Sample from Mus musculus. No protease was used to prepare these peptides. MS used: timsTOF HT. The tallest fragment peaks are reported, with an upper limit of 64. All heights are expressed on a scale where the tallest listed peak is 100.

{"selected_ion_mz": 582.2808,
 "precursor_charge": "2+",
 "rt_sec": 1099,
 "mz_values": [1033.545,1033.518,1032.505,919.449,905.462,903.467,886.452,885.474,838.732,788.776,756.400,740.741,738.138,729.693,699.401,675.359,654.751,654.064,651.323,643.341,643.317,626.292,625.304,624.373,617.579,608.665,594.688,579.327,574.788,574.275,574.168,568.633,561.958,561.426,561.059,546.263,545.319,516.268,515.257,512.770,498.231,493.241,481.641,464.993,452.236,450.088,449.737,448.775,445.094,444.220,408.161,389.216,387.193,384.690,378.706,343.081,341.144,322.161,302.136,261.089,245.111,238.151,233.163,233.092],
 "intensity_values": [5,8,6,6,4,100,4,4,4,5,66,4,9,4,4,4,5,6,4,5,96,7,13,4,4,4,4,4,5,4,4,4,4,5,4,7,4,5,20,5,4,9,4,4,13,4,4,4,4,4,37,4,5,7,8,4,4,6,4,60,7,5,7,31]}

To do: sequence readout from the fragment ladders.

Charge 2+ and m/z 582.2808 put the neutral mass of the precursor at 1162.547 Da.

The y-ion series, read from the C-terminus, with a start of 19.018 (water plus a proton):
y2 245.111: +226.093 = a gap that may be E + P (this step gives no order)
y3 302.136: +57.025 = G
y5 515.257: +213.121 = a gap that may be G + R, or N + V (this step gives no order)
y6 643.317: +128.060 = Q
y7 756.400: +113.083 = L/I
y8 903.467: +147.067 = F
y9 1032.505: +129.038 = E
The gap from the last y ion to the whole peptide (MH+) is 131.05, which corresponds to M

b-ion ladder, read starting at the N-terminus, from a single proton (1.007):
b2 261.089: +260.082 = a gap that may be E + M (this step gives no order)
b3 408.161: +147.072 = F
b? 919.449: +511.288 = residues left unassigned
Whole peptide (MH+, less water) minus the last b ion: 226.09 = a gap that may be E + P (this step gives no order)

Reading, N- to C-terminus: MEFLQ<213.121>G<226.093> (unresolved stretches are given as masses). Mass does not tell L from I, so L stands for either.

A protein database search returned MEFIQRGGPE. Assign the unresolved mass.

213.121 Da is RG, whose residues add up to 213.123.
226.093 Da is PE, whose residues add up to 226.095.
Total: 1162.544 Da calculated, 1162.547 Da from the precursor.

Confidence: secure, 99%
Interpreted peaks:
903.47: y8+
643.32: y6+
756.40: y7+
261.09: b2+
408.16: b3+
233.09: a2+
515.26: y5+
452.24: y8++
625.30: y6-H2O+
378.71: y7++
626.29: y6-NH3+
245.11: y2+
919.45: b8+
1032.51: y9+
322.16: y6++
886.45: y8-NH3+
302.14: y3+
545.32: internal FIQR
389.22: internal FIQ
498.23: y5-NH3+
885.47: y8-H2O+
341.14: y4-H2O+